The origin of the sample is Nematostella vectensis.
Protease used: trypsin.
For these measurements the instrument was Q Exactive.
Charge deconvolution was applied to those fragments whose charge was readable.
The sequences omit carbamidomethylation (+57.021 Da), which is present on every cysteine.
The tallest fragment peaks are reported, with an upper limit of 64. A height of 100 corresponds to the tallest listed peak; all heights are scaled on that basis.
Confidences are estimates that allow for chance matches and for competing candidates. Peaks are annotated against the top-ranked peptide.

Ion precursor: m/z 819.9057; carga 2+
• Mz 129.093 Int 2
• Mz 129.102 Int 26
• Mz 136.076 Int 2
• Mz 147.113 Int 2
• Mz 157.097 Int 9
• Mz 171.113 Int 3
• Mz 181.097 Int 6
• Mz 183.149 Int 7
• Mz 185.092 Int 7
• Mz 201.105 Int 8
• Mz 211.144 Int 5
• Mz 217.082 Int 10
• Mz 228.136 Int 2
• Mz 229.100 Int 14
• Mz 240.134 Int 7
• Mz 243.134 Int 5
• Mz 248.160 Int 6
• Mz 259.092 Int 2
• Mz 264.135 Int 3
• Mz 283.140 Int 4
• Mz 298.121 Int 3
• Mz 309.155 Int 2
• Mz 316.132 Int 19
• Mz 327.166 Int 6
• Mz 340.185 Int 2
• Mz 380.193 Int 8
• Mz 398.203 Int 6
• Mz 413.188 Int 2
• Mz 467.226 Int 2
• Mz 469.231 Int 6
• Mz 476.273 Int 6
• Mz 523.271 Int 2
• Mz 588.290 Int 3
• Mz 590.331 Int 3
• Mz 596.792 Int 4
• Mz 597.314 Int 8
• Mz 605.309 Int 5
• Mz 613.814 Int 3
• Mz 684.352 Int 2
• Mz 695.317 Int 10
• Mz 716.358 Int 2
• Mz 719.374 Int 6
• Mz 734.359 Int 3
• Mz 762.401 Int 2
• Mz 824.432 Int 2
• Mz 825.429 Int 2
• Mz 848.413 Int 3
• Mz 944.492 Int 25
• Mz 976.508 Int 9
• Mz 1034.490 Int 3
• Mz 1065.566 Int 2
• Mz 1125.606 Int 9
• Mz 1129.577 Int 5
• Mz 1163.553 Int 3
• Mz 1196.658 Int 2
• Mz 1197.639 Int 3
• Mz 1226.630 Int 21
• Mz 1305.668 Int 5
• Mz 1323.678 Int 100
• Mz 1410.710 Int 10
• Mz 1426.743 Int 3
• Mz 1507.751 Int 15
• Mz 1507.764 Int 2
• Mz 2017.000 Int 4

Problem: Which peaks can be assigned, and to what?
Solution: {"y12": 1323.678, "y8": 944.492, "y11": 1226.630, "b3": 316.132, "b2": 229.100, "y13": 1410.710, "b7": 695.317, "int. SE": 217.082, "int. PS-CO": 157.097, "int. PPGQ": 380.193, "a2": 201.105, "int. PL-CO": 183.149, "int. PS": 185.092, "y4": 476.273, "int. PLEE": 469.231, "y5": 605.309, "y2-H2O": 243.134, "int. PL": 211.144, "y12-H2O": 1305.668, "y10": 1129.577, "int. PGQ": 283.140, "y6": 734.359, "y11++": 613.814, "b10": 1034.490, "y5-NH3": 588.290, "int. PPGQPL": 590.331, "b3-H2O": 298.121, "b11": 1163.553, "int. PLE": 340.185, "y6-H2O": 716.358, "int. EE": 259.092, "int. PLEEKS": 684.352, "b4": 413.188, "y14": 1507.764}

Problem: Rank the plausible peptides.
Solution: MPSPPGQPLEEKSEL, 0.99

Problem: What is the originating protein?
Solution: Uncharacterized protein (NEMVEDRAFT_v1g243058, A7S5T2), residues 315 to 329; number of other genes with the same peptide: 2.